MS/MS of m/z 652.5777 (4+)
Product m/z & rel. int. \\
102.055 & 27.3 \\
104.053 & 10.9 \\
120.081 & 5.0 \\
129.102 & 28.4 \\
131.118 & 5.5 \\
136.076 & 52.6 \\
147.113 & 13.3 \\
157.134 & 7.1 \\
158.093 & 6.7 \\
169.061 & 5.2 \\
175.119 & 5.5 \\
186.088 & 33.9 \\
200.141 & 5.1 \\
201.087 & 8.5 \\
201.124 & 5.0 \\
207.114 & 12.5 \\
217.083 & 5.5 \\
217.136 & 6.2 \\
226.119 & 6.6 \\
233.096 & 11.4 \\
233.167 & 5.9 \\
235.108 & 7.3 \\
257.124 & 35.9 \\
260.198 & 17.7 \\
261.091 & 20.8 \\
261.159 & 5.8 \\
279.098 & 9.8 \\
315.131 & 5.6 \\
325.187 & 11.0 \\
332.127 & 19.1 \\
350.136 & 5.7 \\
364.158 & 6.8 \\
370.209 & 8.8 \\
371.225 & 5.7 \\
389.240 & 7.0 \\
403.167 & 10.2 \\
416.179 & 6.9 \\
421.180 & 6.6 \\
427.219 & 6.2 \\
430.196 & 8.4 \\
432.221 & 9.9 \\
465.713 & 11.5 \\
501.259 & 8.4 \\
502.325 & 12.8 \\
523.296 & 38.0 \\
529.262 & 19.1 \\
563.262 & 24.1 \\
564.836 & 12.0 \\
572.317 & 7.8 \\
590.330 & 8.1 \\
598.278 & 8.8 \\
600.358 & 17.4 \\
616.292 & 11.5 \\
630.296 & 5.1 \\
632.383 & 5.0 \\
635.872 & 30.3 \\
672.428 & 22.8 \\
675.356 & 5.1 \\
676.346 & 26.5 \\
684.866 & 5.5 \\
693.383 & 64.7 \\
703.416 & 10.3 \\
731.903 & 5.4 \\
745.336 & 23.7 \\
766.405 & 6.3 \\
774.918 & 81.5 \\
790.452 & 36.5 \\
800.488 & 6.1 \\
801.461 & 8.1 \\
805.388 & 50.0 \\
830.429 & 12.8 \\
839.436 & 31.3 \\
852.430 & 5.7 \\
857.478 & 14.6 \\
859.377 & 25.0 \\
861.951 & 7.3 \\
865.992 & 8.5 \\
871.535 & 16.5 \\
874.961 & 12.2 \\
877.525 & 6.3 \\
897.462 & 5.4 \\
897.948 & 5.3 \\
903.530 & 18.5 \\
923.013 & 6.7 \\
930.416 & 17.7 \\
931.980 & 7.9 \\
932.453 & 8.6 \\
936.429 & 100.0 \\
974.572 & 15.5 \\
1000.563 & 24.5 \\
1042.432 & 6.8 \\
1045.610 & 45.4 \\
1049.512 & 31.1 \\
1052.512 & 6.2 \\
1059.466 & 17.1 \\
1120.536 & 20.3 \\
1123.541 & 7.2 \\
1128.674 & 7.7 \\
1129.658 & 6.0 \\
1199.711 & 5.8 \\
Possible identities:
1) DKGDLSENAEYDAAKEAQGLLELK [confident]
Elemental formula: C111H179N29O43
Calculated mass: 2606.2712 Da
Precursor error: +4.0 ppm
Bond coverage: 19 of 23
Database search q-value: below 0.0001
Protein match: Transcription elongation factor GreA (greA, F0RE72)
Residues: 39-62
Species: Cellulophaga lytica
Order taken from the database: D1-D4, G19-L20
Peak identities: 774.918 y14²⁺, 693.383 y13²⁺, 136.076 imm(Y), 257.124 int. AQG, 186.088 int. NA, 839.436 y15²⁺, 635.872 y12²⁺, 129.102 y1-H2O, 102.055 imm(E), 859.377 b8, 1000.563 y9, 745.336 b7, 672.428 y6, 529.262 b5, 930.416 b9, 260.198 y2, 600.358 y11²⁺, 1059.466 b10, 871.535 y8, 147.113 y1, 830.429 y15-H2O²⁺, 502.325 y4, 874.961 y16²⁺, 564.836 y10²⁺, 465.713 b9²⁺, 616.292 b6, 279.098 int. YD, 370.209 int. AQGL, 598.278 b6-H2O, 201.087 int. AE, 430.196 b8²⁺, 931.980 y17²⁺, 1128.674 y10, 389.240 y3, 416.179 b4, 1042.432 b10-NH3, 158.093 int. NA-CO, 226.119 b2-H2O, 766.405 y14-NH3²⁺, 800.488 y7, 1199.711 y11, 371.225 y3-H2O, 350.136 int. YDA, 315.131 int. ENA, 217.083 int. SE, 684.866 y13-NH3²⁺, 200.141 int. AK, 201.124 int. LS

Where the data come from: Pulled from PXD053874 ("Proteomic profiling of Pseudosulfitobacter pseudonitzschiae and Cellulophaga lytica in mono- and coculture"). The study covers Cellulophaga lytica and Pseudosulfitobacter pseudonitzschiae. Sample details: material: cells from agar colonies; medium: RMAR agar (1.2% agar). enzyme=trypsin. MS/MS on Orbitrap Exploris 480, fragmentation by HCD.